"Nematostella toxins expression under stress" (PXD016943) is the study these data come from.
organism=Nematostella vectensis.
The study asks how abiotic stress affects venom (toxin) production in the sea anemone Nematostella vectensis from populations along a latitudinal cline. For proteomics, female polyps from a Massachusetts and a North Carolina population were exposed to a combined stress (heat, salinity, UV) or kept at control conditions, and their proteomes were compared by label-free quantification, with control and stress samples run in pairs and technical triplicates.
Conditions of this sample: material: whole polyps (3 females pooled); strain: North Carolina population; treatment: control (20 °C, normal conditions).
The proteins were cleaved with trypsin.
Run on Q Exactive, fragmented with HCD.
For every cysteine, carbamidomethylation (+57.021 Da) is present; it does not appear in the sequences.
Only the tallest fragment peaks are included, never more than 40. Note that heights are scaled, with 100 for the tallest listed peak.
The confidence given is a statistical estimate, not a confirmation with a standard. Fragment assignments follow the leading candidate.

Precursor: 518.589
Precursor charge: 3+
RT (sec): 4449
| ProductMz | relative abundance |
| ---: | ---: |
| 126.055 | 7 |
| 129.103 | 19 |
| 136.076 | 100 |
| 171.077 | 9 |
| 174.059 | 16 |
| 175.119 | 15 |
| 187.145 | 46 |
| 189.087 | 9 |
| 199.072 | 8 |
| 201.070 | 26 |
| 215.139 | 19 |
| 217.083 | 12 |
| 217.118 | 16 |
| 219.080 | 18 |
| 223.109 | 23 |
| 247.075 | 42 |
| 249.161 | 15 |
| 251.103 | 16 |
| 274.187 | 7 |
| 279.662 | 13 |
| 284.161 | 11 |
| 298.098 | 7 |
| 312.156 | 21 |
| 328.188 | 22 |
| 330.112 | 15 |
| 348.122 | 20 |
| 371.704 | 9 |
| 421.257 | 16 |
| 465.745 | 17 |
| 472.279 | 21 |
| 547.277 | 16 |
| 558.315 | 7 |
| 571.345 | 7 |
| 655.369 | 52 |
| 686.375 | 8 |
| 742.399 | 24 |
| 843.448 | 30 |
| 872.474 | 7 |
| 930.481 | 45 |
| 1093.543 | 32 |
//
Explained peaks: 175.119 is y1 +R, 274.187 is y2 +V, 421.257 is y3 +F, 558.315 is y4 +H, 279.662 is y4^2, 655.369 is y5 +P, 328.188 is y5^2, 742.399 is y6 +S, 371.704 is y6^2, 843.448 is y7 +T, 930.481 is y8 +S, 465.745 is y8^2, 1093.543 is y9 +Y, 547.277 is y9^2, 247.075 is b2 +MD, 348.122 is b3 +T, 330.112 is b3-18, 219.080 is a2, 171.077 is internal ST-18, 187.145 is internal TL-28, 189.087 is internal ST, 199.072 is internal DT-18, 215.139 is internal TL, 217.083 is internal DT, 223.109 is internal YS-28, 251.103 is internal YS, 136.076 is imm. Y
Proposed peptide: MDTLYSTSPHFVR (secure, 99%)
Mods: none
Molecular formula: C69H104N18O21S
Calculated monoisotopic mass: 1552.7344 Da
Bonds covered: 11 of 12
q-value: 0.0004
Taxon: Nematostella vectensis
Termini: one end was not made by the enzyme
Residues whose order the peaks leave open: M1-D2